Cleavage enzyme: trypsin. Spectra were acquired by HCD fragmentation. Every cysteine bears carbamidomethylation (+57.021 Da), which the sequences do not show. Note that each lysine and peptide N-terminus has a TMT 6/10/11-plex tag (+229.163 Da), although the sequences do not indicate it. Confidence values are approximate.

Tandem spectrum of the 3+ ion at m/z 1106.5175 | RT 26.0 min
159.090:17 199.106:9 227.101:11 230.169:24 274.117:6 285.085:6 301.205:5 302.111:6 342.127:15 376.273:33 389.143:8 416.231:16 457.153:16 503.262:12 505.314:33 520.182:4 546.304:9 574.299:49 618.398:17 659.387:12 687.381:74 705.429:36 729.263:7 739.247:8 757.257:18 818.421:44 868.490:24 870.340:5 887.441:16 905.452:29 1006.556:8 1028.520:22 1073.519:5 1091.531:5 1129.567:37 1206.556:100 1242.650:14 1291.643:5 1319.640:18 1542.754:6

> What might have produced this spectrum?
ADSAIMSWDIPEDDGGGEITCYSIEK (confident, 99%)

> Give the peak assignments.
376.273,y1
505.314,y2
618.398,y3
705.429,y4
868.490,y5
1028.520,y6
1129.567,y7
1242.650,y8
1542.754,y12
301.205,b1
416.231,b2
503.262,b3
574.299,b4
687.381,b5
818.421,b6
905.452,b7
1091.531,b8
1206.556,b9
1319.640,b10
887.441,b7-H2O
1073.519,b8-H2O
546.304,a4
659.387,a5
1291.643,a10
199.106,int. PE-CO
227.101,int. PE
274.117,int. SW
302.111,int. WD
342.127,int. PED
389.143,int. SWD
457.153,int. PEDD
520.182,int. MSWD
159.090,imm. W
230.169,cleaved tag

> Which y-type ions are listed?
y1, y2, y3, y4, y5, y6, y7, y8 and y12.

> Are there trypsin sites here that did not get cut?
Zero missed sites.

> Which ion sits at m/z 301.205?
The peak at m/z 301.205 belongs to b1, i.e. the first residue (A), charge 1+.

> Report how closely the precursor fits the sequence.
The theoretical m/z is 1106.5246, which gives an error of -6.5 ppm.